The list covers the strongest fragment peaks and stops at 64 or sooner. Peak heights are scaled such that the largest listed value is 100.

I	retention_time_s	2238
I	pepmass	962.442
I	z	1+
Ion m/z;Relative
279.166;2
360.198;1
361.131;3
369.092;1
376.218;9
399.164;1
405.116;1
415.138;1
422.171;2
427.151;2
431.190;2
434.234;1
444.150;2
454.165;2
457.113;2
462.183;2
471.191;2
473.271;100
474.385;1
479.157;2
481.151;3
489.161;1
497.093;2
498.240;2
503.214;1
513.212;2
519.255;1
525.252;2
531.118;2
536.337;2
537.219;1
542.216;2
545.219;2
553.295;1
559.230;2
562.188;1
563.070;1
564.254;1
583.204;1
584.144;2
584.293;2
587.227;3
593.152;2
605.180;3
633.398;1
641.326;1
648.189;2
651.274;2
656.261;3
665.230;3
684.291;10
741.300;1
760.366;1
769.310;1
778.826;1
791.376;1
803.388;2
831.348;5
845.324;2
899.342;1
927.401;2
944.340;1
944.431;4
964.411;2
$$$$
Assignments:
279.166,y2
361.131,b4
376.218,y3
473.271,y4
559.230,a6
584.293,y5-H2O
587.227,b6
641.326,y6-H2O
684.291,b7
831.348,b8
944.431,prec-H2O
Possible peptides:
* STDGEPPFL 0.99
Bonds covered: 5 of 8 | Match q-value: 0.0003 | From protein: Carbohydrate sulfotransferase 15 (CHST15, Q7LFX5) | Location: 365-373 | Protein's organism: Homo sapiens | Precursor neutral mass: 961.435 Da | Residues the ladder does not order: S1-G4

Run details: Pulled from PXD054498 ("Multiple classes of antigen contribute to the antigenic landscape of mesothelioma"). Organism of origin: Homo sapiens. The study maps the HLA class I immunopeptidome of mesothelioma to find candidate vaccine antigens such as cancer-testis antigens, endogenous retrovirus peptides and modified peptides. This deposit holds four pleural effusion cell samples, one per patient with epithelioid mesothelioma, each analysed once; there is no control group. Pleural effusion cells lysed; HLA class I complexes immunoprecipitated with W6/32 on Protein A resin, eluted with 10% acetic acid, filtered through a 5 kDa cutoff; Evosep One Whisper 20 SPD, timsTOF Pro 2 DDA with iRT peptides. Conditions of this sample: material: pleural effusion cells; clinical group: epithelioid malignant pleural mesothelioma; extract: HLA class I peptides (W6/32 immunoprecipitation). The spectra come from peptides that were not subjected to protease digestion. For these measurements the instrument was Bruker Daltonics timsTOF series.